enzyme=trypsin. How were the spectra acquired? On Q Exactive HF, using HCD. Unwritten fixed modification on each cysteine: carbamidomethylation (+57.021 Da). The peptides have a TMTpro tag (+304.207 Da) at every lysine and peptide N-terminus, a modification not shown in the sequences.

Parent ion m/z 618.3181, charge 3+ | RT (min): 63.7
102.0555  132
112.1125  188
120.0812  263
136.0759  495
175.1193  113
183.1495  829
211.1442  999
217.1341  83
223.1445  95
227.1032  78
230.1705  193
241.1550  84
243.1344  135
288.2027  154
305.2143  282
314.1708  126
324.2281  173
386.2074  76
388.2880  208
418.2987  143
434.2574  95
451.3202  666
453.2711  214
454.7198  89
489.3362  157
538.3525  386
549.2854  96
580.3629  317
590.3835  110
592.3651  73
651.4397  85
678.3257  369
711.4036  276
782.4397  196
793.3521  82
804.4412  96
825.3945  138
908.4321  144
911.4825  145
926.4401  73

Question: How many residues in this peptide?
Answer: Peptide length = 10 residues.

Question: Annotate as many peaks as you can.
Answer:
- 451.3202: y1
- 538.3525: y2
- 651.4397: y3
- 434.2574: b1
- 549.2854: b2
- 678.3257: b3
- 825.3945: b4
- 926.4401: b5
- 908.4321: b5-H2O
- 102.0555: immonium E
- 120.0812: immonium F
- 305.2143: tag ion

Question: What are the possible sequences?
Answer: EDEFTM[Oxidation]ELSK
P(correct): 90%

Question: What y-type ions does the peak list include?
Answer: y1, y2 and y3.